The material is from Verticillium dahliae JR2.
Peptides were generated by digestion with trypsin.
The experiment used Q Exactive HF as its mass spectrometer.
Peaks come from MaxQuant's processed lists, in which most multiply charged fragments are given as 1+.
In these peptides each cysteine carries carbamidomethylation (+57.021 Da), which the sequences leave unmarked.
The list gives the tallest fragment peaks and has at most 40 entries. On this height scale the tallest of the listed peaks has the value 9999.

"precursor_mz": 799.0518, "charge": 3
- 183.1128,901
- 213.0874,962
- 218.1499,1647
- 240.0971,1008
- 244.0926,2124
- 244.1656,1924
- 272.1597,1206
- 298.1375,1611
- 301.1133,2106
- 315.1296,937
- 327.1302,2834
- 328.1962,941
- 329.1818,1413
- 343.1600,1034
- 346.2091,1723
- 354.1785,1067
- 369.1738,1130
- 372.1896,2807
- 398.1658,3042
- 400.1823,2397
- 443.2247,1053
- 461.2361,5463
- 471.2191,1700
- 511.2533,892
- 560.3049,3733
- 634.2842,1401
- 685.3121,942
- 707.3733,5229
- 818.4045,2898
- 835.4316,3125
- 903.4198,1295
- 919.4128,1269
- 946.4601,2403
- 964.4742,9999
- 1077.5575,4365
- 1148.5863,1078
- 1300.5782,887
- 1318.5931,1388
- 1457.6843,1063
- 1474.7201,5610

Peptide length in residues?
It contains 23 residues.

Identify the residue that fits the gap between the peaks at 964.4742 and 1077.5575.
Observed difference: 113.0833. Matching residue: leucine or isoleucine (L/I). Residue mass: 113.0841.

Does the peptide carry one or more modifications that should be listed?
Reportable modification: yes; deamidation on N3.

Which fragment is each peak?
218.1499 [y2], 346.2091 [y3], 461.2361 [y4], 560.3049 [y5], 707.3733 [y6], 835.4316 [y7], 964.4742 [y8], 1077.5575 [y9], 1148.5863 [y10], 1474.7201 [y13], 244.0926 [b3], 301.1133 [b4], 400.1823 [b5], 471.2191 [b6], 634.2842 [b7], 1318.5931 [b14], 328.1962 [y3-H2O], 329.1818 [y3-NH3], 443.2247 [y4-H2O], 818.4045 [y7-NH3], 946.4601 [y8-H2O], 1457.6843 [y13-NH3], 903.4198 [b10-H2O], 1300.5782 [b14-H2O], 372.1896 [a5], 213.0874 [int(PD)], 315.1296 [int(DQA)], 327.1302 [int(PDN)], 343.1600 [int(VDQ)], 398.1658 [int(PDNA)], 511.2533 [int(PDNAI)]

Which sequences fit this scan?
  GAN(deam)GVAYSSLPDNAIEQFVDQAK, 0.95